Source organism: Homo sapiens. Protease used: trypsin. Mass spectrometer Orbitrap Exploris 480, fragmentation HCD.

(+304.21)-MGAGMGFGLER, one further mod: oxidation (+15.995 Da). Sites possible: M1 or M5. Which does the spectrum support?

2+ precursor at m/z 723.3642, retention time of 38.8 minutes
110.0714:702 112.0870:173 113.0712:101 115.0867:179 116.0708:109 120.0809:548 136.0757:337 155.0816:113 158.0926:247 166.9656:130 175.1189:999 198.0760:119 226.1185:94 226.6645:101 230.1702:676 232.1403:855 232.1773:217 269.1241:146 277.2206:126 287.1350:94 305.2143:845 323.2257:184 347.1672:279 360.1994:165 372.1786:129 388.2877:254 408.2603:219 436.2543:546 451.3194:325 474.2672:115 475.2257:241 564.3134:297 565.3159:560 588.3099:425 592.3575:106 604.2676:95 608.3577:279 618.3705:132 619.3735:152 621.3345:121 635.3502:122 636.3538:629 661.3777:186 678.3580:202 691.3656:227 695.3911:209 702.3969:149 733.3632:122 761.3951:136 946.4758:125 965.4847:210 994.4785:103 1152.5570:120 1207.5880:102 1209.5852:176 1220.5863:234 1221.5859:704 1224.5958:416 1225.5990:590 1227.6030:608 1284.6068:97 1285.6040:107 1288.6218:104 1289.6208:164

Modified at M5: (+304.21)-MGAGM(+15.99)GFGLER. Checked against b1 at 436.2543 and b3 at 564.3134: M5 fits, no fit for M1.

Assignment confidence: 0.95
Assigned peaks: 175.1189 is y1, 474.2672 is y4, 678.3580 is y6, 436.2543 is b1, 564.3134 is b3, 621.3345 is b4, 158.0926 is y1-NH3, 287.1350 is y2-NH3, 761.3951 is y7-CH4SO, 946.4758 is y10-CH4SO, 965.4847 is b8-CH4SO, 408.2603 is a1, 691.3656 is precursor-CH4SO^2+, 112.0870 is immonium R-NH3, 120.0809 is immonium F, 305.2143 is intact tag